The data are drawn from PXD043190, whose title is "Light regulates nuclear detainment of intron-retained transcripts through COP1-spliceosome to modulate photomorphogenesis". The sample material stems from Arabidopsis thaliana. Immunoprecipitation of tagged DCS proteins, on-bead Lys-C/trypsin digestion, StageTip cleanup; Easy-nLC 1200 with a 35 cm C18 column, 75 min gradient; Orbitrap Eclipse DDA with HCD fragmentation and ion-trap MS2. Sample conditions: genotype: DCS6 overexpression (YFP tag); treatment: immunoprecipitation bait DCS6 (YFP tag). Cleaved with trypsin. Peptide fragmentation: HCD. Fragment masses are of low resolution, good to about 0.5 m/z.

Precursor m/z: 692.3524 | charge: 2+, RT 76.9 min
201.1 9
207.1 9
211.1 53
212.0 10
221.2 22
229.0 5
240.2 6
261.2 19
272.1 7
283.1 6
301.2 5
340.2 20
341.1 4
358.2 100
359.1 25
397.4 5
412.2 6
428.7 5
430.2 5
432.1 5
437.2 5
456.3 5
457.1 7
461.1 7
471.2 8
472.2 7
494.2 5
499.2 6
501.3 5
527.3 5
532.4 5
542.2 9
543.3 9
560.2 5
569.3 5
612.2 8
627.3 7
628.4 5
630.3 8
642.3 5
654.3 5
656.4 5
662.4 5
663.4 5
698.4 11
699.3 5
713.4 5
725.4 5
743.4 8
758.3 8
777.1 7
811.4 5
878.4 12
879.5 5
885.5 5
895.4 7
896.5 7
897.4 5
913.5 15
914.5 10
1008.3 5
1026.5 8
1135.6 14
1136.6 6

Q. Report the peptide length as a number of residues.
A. 14 residues long.

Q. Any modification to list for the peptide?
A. Nope.

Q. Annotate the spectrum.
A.
261.2	y2+
358.2	y3+
471.2	y4+
201.1	b2+
272.1	b3+
501.3	b6+
630.3	b7+
743.4	b8+
913.5	b10+
1026.5	b11+
340.2	y3-H2O+
612.2	b7-H2O+
725.4	b8-H2O+
895.4	b10-H2O+
301.2	a4+
885.5	a10+
359.1	y3+ iso1
914.5	b10+ iso1

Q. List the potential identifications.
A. {"AEAGGDELLGLPLE": 0.99}